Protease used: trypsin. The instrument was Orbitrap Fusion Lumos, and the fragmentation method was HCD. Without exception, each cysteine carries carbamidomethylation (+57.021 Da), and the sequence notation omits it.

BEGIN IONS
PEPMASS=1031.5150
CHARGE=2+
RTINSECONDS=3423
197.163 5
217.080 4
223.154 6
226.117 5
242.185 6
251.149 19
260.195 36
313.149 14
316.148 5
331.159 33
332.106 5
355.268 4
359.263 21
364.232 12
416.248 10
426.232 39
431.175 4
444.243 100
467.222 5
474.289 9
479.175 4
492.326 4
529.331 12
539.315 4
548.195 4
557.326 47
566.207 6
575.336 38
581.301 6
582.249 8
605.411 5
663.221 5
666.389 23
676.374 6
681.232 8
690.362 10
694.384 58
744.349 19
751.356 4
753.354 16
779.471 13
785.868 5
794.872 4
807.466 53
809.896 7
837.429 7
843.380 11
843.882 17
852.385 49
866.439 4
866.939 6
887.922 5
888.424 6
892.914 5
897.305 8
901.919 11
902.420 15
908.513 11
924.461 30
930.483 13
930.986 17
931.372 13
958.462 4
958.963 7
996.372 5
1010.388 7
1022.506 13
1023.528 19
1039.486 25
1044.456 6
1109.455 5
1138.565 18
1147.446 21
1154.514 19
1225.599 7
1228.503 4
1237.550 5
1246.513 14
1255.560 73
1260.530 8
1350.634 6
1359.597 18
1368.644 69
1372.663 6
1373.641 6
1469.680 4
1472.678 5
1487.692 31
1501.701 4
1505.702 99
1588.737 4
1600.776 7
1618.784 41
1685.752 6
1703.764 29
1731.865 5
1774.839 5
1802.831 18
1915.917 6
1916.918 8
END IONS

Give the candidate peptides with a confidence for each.
SDKIIHLTDDSFDTDVLK (very strong, 99%)

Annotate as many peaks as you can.
217.080 [int. TD] | 223.154 [int. IH-CO] | 242.185 [y2-H2O] | 251.149 [int. IH] | 260.195 [y2] | 313.149 [b3-H2O] | 316.148 [int. TDV] | 331.159 [b3] | 332.106 [int. TDD] | 355.268 [int. KII] | 359.263 [y3] | 364.232 [int. IIH] | 416.248 [a4] | 426.232 [b4-H2O] | 431.175 [int. DTDV] | 444.243 [b4] | 467.222 [int. HLTD] | 474.289 [y4] | 479.175 [int. FDTD] | 492.326 [int. KIIH] | 529.331 [a5] | 539.315 [b5-H2O] | 557.326 [b5] | 575.336 [y5] | 666.389 [a6] | 676.374 [b6-H2O] | 690.362 [y6] | 694.384 [b6] | 744.349 [b13(2+)] | 753.354 [y13(2+)] | 779.471 [a7] | 785.868 [b14-H2O(2+)] | 794.872 [b14(2+)] | 807.466 [b7] | 809.896 [y14(2+)] | 837.429 [y7] | 843.380 [b15-H2O(2+)] | 843.882 [b15-H2O(2+)+i] | 852.385 [b15(2+)] | 866.439 [y15(2+)] | 866.939 [y15(2+)+i] | 892.914 [b16-H2O(2+)] | 901.919 [b16(2+)] | 902.420 [b16(2+)+i] | 908.513 [b8] | 924.461 [y8] | 930.483 [y16(2+)] | 930.986 [y16(2+)+i] | 958.462 [b17(2+)] | 958.963 [b17(2+)+i] | 1022.506 [p-H2O(2+)] | 1039.486 [y9] | 1138.565 [b10] | 1154.514 [y10] | 1225.599 [b11] | 1237.550 [y11-H2O] | 1255.560 [y11] | 1350.634 [y12-H2O] | 1368.644 [y12] | 1372.663 [b12] | 1469.680 [b13-H2O] | 1487.692 [b13] | 1505.702 [y13] | 1588.737 [b14] | 1600.776 [y14-H2O] | 1618.784 [y14] | 1685.752 [b15-H2O] | 1703.764 [b15] | 1731.865 [y15] | 1774.839 [a16] | 1802.831 [b16] | 1915.917 [b17] | 1916.918 [b17+i]

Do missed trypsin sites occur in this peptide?
The number of missed sites is 1: after K3.